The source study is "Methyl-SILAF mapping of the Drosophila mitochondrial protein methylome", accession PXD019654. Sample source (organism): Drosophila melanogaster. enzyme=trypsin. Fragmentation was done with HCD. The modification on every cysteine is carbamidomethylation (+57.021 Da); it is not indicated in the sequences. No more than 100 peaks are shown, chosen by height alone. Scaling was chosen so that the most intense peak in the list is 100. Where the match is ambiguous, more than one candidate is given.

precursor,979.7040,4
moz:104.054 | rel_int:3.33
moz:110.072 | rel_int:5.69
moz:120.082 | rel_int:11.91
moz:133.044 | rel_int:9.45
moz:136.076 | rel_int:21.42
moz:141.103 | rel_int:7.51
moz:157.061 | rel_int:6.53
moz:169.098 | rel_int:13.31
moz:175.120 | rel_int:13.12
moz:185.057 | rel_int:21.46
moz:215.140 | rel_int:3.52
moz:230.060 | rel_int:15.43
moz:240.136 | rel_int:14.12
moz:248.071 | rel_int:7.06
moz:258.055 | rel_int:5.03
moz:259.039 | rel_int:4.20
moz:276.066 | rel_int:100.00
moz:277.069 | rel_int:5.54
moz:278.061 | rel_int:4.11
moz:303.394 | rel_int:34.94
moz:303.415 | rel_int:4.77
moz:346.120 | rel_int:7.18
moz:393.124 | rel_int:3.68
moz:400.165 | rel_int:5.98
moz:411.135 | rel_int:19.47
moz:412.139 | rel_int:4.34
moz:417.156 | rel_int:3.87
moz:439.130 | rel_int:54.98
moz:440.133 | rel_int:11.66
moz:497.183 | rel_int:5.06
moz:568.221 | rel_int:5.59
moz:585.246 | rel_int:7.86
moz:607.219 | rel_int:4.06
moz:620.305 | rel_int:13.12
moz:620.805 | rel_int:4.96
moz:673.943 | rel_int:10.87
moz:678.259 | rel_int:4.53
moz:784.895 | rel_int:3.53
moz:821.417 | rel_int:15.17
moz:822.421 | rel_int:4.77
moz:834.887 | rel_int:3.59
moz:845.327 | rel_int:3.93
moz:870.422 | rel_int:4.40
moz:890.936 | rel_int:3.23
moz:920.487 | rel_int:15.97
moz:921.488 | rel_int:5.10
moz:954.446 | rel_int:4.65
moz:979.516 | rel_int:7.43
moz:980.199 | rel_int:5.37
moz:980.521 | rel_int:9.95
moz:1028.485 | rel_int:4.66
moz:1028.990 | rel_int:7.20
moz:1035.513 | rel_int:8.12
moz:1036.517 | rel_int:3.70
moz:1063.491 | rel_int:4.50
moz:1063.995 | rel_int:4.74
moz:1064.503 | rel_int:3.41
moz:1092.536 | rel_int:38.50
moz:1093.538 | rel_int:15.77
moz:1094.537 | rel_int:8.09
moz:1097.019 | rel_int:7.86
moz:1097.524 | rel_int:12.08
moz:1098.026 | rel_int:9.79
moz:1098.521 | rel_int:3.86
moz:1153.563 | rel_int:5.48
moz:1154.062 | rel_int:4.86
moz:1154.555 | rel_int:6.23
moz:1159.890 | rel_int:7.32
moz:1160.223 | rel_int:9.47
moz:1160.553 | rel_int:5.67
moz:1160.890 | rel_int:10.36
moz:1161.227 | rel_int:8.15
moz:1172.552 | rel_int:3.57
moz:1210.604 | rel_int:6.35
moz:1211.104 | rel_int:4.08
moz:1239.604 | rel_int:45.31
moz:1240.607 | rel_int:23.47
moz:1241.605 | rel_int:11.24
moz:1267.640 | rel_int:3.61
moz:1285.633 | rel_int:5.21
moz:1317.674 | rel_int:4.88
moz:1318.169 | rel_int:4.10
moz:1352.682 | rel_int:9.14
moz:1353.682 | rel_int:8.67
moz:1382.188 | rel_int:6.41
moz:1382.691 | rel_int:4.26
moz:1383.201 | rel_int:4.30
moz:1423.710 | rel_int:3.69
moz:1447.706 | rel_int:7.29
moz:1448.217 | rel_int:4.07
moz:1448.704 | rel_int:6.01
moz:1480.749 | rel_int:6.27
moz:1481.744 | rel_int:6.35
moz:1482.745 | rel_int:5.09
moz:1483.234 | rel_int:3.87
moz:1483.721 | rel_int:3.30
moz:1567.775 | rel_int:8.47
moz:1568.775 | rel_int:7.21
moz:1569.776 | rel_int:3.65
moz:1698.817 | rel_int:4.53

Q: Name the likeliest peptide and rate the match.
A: CDYPAACNAMETLLIHEDLMSGAIFGDVCNMLKR
Assignment confidence: secure, 99%

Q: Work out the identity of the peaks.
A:
ion	m/z
y1	175.120
y6	821.417
y7	920.487
y8	1035.513
y9	1092.536
y10	1239.604
y10++	620.305
y11	1352.682
y12	1423.710
y13	1480.749
y14	1567.775
y15	1698.817
y18++	1028.485
y19++	1097.019
y20++	1153.563
y31+++	1159.890
b2	276.066
b3	439.130
b5	607.219
b6	678.259
b2-H2O	258.055
a1	133.044
a2	248.071
a3	411.135
PA-CO internal	141.103
PA internal	169.098
TL internal	215.140
PAA internal	240.136
ACN internal	346.120
PAAC internal	400.165
AACN internal	417.156
PAACNA internal	585.246
immonium M	104.054
immonium H	110.072
immonium F	120.082
immonium Y	136.076
b2 isotope	277.069
a3 isotope	412.139
b3 isotope	440.133
y10++ isotope	620.805
y6 isotope	822.421
y7 isotope	921.488
y18++ isotope	1028.990
y8 isotope	1036.517
y9 isotope	1093.538
y9 2nd isotope	1094.537
y19++ isotope	1097.524
y19++ 2nd isotope	1098.026
y19++ 3rd isotope	1098.521
y20++ isotope	1154.062
y20++ 2nd isotope	1154.555
y31+++ isotope	1160.223
y31+++ 2nd isotope	1160.553
y31+++ 3rd isotope	1160.890
y10 isotope	1240.607
y10 2nd isotope	1241.605
y11 isotope	1353.682
y13 isotope	1481.744
y13 2nd isotope	1482.745
y14 isotope	1568.775
y14 2nd isotope	1569.776

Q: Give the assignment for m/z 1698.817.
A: The annotation at m/z 1698.817 is y15, which stands for the last 15 residues (MSGAIFGDVCNMLKR), charge 1+.

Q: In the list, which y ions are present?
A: y1, y6, y7, y8, y9, y10, y11, y12, y13, y14, y15, y18, y19, y20 and y31.